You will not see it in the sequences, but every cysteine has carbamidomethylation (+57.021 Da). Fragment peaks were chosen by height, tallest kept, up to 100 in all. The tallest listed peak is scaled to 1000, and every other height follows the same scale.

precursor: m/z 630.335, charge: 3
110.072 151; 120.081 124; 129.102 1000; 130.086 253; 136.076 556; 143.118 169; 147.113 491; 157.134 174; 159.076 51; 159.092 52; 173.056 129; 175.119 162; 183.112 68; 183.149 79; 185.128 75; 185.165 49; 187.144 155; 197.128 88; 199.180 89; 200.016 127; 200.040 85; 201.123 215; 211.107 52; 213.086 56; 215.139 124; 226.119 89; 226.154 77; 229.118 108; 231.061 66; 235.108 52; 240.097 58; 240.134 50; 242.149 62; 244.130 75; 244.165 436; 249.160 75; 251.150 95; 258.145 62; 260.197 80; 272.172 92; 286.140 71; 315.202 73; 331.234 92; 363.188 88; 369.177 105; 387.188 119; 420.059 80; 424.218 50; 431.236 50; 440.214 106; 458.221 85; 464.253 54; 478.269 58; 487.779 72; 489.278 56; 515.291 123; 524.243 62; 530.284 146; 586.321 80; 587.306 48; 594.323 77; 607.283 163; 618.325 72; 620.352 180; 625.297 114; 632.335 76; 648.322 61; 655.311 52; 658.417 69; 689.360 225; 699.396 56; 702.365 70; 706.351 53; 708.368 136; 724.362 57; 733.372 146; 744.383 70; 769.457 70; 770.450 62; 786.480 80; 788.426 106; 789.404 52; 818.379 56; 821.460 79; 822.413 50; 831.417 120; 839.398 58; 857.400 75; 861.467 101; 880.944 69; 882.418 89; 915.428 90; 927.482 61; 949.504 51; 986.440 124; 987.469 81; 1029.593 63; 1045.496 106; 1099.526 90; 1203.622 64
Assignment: KVETEVNDLKEQLSEK (0.99)
Calculated monoisotopic mass: 1887.9789 Da; Explained intensity: 26%; Backbone bonds with an ion: 9 of 15; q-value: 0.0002; Protein: Myosin heavy chain, non-muscle (GEV33_013563, A0A8J6LDN7); Residues: 1516-1531; Protein's organism: Tenebrio molitor; Observed mass: 1887.983 Da; Residues the ladder does not order: E3-E5, N7-D8, E11-L13, S14-E15
What each peak is:
129.102  y1-H2O
130.086  y1-NH3
147.113  y1
258.145  y2-H2O
363.188  y3
431.236  y7^2
458.221  b8^2
487.779  y8^2
586.321  y5-H2O
587.306  b5
733.372  y6
822.413  y14-H2O^2
831.417  y14^2
861.467  y7
880.944  y15^2
915.428  b8
1203.622  y10

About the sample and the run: Organism(s): Tenebrio molitor. The study profiles the proteomes of adult yellow mealworm gonads to follow reproductive ageing. Ovaries and testes were taken from one eclosion cohort at 1, 20 and 50 days after eclosion: newly emerged adults, peak oviposition and post-peak. Experimental condition: material: ovary; time: 1 days post-eclosion. The proteins underwent trypsin digestion. The fragmentation method was HCD, and the measurements were made on Q Exactive HF.